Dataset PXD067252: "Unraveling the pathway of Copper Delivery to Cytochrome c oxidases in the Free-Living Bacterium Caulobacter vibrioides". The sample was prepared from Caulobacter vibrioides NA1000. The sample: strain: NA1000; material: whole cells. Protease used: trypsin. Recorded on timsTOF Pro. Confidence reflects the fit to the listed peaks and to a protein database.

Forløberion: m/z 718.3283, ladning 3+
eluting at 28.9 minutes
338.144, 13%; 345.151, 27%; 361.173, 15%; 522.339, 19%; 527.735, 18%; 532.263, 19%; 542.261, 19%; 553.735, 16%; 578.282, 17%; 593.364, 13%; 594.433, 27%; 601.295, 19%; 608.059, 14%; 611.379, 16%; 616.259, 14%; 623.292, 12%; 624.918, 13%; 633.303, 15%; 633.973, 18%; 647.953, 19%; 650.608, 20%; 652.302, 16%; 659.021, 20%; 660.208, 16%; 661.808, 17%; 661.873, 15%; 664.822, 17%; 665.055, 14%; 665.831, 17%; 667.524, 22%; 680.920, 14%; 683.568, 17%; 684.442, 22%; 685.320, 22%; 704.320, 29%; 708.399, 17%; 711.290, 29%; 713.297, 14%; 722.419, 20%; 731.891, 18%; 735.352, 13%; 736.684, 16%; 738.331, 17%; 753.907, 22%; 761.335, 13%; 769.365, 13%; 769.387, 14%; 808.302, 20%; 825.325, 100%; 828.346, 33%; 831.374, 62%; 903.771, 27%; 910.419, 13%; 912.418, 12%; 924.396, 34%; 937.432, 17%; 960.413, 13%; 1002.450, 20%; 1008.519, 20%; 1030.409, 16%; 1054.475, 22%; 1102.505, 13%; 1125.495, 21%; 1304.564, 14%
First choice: KM(ox)GWNAQPTAQVNFDNC(cam)R
Confidence in the match: 60%
Ion assignments:
338.144, 13% [unassigned]; 345.151, 27% [unassigned]; 361.173, 15% [unassigned]; 522.339, 19% [unassigned]; 527.735, 18% [unassigned]; 532.263, 19% [unassigned]; 542.261, 19% [b10-H2O^2]; 553.735, 16% [y9-NH3^2]; 578.282, 17% [unassigned]; 593.364, 13% [unassigned]; 594.433, 27% [unassigned]; 601.295, 19% [unassigned]; 608.059, 14% [unassigned]; 611.379, 16% [unassigned]; 616.259, 14% [b5-NH3]; 623.292, 12% [unassigned]; 624.918, 13% [unassigned]; 633.303, 15% [unassigned]; 633.973, 18% [unassigned]; 647.953, 19% [unassigned]; 650.608, 20% [unassigned]; 652.302, 16% [y11-H2O^2]; 659.021, 20% [unassigned]; 660.208, 16% [unassigned]; 661.808, 17% [unassigned]; 661.873, 15% [unassigned]; 664.822, 17% [b12^2]; 665.055, 14% [unassigned]; 665.831, 17% [unassigned]; 667.524, 22% [unassigned]; 680.920, 14% [unassigned]; 683.568, 17% [unassigned]; 684.442, 22% [unassigned]; 685.320, 22% [unassigned]; 704.320, 29% [b6]; 708.399, 17% [unassigned]; 711.290, 29% [y5]; 713.297, 14% [unassigned]; 722.419, 20% [unassigned]; 731.891, 18% [unassigned]; 735.352, 13% [unassigned]; 736.684, 16% [unassigned]; 738.331, 17% [unassigned]; 753.907, 22% [unassigned]; 761.335, 13% [unassigned]; 769.365, 13% [unassigned]; 769.387, 14% [unassigned]; 808.302, 20% [y6-NH3]; 825.325, 100% [y6]; 828.346, 33% [unassigned]; 831.374, 62% [unassigned]; 903.771, 27% [unassigned]; 910.419, 13% [unassigned]; 912.418, 12% [b8-NH3]; 924.396, 34% [y7]; 937.432, 17% [unassigned]; 960.413, 13% [unassigned]; 1002.450, 20% [unassigned]; 1008.519, 20% [unassigned]; 1030.409, 16% [unassigned]; 1054.475, 22% [unassigned]; 1102.505, 13% [unassigned]; 1125.495, 21% [unassigned]; 1304.564, 14% [y11-NH3]